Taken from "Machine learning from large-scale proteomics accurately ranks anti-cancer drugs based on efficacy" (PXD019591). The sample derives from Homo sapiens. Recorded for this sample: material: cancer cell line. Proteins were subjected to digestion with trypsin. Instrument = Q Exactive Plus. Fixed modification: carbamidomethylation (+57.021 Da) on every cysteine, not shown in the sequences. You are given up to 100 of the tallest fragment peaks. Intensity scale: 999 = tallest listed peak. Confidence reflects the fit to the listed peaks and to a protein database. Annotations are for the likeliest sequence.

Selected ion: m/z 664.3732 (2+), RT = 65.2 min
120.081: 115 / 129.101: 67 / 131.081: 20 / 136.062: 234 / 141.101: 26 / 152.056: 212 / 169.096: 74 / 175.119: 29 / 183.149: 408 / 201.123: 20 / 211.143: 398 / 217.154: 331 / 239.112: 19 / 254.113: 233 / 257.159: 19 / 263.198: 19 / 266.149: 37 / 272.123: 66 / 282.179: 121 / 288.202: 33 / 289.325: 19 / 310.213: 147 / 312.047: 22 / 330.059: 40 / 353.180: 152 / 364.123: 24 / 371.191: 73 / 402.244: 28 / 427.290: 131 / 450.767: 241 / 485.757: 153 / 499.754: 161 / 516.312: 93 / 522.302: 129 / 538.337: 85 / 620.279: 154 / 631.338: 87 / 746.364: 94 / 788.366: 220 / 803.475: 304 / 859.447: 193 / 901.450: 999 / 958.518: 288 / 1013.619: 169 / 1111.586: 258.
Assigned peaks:
  217.15 y(2) +VV
  427.29 y(4) +PI
  257.16 b(2) +KQ
  620.28 b(5) +S[Phospho]PV
  788.37 b(7) +PA
  901.45 b(8) +L
  499.75 b(9)^2 +P
  1111.59 b(10) +I
  522.30 b(5)-98
  803.48 b(8)-98
  402.24 b(8)-98^2
  450.77 b(9)-98^2
  1013.62 b(10)-98
  141.10 int. PA-28
  169.10 int. PA
  183.15 int. LP-28
  211.14 int. LP
  282.18 int. PAL
  310.21 int. PIV
  364.12 int. S[Phospho]PV
Top hit: KQS[Phospho]PVPALPIVV [secure, 99%]
Modified residues: phosphorylation on S3; Calculated mass: 1326.7312 Da; Mass error: +0.5 ppm; Share of listed intensity explained: 64%; Cleavages seen: 6 of 11; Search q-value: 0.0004; Protein: E3 ubiquitin-protein ligase HERC2 (HERC2, O95714); Residues: 2452-2463; Measured neutral mass: 1326.732 Da; Specificity: one end was not made by the enzyme; Order taken from the database: K1-Q2, S3-V5, P6-A7